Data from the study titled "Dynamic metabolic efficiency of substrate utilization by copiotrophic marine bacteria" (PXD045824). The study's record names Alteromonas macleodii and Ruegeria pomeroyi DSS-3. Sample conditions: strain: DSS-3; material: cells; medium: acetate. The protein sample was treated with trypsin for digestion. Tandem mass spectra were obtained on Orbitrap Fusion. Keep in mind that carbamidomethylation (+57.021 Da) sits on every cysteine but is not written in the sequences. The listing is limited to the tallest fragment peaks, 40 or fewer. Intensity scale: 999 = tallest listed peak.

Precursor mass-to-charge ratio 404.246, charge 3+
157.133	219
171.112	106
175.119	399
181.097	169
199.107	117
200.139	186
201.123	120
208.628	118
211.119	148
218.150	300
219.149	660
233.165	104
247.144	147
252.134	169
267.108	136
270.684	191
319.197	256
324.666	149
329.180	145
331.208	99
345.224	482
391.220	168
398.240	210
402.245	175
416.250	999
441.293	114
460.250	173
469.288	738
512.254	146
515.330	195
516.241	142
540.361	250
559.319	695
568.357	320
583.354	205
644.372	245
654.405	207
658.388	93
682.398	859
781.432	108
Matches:
1. ARIAGVNIPTAK [99%]
Mods: none | Elemental formula: C53H95N17O15 | Calculated mass: 1209.7194 Da | Share of listed intensity explained: 46% | Protein match: Small ribosomal subunit protein uS13 (rpsM, Q5LW34) | Position in protein: 2-13 | Protein's organism: Ruegeria pomeroyi | Precursor neutral mass: 1209.716 Da
Peak identities:
| m/z | ion |
|---|---|
| 218.150 | y2 +AK |
| 319.197 | y3 +T |
| 416.250 | y4 +P |
| 208.628 | y4^2+ |
| 469.288 | b5 |
| 568.357 | b6 +V |
| 682.398 | b7 +N |
| 200.139 | y2-H2O |
| 201.123 | y2-NH3 |
| 398.240 | y4-H2O |
| 211.119 | b2-NH3 |
| 441.293 | a5 |
| 540.361 | a6 |
| 654.405 | a7 |